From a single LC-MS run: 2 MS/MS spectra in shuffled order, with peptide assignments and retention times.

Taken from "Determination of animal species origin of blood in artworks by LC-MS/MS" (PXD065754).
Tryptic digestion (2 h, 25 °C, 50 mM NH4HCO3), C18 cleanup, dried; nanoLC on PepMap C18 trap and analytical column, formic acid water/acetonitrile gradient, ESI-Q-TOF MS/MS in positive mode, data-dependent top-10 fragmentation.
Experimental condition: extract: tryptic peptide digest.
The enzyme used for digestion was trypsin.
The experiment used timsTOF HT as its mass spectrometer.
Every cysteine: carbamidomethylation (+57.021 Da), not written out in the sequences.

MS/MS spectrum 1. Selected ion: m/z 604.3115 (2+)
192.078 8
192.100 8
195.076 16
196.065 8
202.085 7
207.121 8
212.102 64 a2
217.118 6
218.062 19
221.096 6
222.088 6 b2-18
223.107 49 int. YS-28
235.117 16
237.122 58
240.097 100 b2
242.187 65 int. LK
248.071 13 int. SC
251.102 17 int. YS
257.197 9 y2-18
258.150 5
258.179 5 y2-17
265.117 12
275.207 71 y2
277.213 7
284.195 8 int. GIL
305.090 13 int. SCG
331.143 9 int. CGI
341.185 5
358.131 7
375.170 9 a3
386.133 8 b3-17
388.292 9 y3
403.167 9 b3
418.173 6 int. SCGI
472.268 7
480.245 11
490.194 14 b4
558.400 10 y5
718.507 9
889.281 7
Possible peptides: {"[-17.0265]-QQYSCGILKK": "99%"}
RT: 35.2 min

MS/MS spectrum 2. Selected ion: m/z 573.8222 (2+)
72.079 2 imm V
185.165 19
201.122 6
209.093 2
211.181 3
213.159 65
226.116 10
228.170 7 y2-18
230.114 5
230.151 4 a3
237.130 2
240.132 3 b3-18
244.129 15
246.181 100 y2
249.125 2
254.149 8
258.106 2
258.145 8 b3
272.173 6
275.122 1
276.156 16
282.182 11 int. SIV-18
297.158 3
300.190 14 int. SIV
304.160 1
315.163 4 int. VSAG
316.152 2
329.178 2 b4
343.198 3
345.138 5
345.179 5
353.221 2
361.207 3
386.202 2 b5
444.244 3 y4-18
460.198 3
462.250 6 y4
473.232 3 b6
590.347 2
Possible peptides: {"AVSAGSIVESVK": "99%"}
RT: 21.0 min